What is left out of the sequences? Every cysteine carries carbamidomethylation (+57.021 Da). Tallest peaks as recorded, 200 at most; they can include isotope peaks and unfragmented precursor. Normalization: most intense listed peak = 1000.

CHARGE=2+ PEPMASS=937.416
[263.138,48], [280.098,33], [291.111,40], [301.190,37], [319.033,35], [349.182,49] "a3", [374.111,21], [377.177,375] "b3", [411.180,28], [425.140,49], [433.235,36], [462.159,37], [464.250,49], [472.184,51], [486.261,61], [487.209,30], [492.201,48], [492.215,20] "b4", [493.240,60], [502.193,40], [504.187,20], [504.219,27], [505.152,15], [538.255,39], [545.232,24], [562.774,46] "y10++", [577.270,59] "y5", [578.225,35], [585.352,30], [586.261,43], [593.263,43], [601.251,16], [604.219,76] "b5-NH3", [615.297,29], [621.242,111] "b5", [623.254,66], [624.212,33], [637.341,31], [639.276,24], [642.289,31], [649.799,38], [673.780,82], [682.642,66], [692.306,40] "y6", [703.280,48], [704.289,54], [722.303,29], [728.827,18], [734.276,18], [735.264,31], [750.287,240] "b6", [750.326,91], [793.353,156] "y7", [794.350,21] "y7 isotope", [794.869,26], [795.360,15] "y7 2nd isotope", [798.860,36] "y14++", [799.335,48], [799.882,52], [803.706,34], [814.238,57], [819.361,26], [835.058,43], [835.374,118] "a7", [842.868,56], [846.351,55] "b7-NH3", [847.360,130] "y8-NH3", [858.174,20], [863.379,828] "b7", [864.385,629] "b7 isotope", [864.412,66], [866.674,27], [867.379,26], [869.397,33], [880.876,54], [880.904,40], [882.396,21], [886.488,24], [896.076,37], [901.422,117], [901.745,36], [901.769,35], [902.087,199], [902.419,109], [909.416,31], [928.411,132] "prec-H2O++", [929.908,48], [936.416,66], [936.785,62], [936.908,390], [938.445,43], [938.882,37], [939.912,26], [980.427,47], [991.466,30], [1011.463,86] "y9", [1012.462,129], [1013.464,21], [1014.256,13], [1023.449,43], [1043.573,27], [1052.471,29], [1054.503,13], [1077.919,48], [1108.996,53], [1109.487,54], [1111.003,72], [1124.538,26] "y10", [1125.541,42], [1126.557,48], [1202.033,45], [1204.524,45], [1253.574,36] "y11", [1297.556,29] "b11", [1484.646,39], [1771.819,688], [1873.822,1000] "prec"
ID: NYVDEEIFATDDTVDK, 99%
Mods: none
Molecular formula: C81H120N18O33
Explained intensity: 46%
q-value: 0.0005
Specificity: one end was not made by the enzyme
Residues whose order the peaks leave open: N1-Y2, F8-A9, D12-K16

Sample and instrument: Proteins were proteolysed with trypsin.